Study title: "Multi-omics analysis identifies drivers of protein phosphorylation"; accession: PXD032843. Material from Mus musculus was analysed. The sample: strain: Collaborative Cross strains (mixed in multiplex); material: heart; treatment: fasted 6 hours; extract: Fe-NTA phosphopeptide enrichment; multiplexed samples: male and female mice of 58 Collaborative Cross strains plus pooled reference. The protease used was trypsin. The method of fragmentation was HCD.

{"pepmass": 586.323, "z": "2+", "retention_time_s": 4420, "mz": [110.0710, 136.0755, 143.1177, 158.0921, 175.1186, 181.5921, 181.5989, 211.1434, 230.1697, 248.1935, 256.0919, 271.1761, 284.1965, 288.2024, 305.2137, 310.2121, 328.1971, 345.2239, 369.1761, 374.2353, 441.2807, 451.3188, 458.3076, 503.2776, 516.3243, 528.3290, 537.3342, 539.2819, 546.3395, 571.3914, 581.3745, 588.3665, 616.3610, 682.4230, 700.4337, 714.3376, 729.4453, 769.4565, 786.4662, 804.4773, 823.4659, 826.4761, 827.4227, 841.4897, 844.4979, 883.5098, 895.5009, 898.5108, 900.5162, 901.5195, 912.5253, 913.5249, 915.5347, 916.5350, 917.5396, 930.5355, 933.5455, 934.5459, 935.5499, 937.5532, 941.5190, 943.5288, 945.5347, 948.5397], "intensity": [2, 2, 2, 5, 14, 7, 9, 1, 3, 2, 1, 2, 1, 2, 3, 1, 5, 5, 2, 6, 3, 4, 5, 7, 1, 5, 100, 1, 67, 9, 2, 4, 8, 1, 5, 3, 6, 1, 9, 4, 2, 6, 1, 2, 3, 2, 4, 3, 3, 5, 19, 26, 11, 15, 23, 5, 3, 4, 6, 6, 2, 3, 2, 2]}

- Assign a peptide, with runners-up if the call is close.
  {"[TMTpro]-S[Phospho]EILGLR": 0.99}

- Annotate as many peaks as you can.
  175.1186	y1
288.2024	y2
345.2239	y3
458.3076	y4
571.3914	y5
700.4337	y6
714.3376	b3
827.4227	b4
158.0921	y1-NH3
271.1761	y2-NH3
328.1971	y3-NH3
441.2807	y4-NH3
682.4230	y6-H2O
503.2776	b2-H3PO4
616.3610	b3-H3PO4
729.4453	b4-H3PO4
786.4662	b5-H3PO4
537.3342	parent-H3PO4++
284.1965	internal ILG
305.2137	tag ion

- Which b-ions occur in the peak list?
  b3 and b4.

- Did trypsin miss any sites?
  None.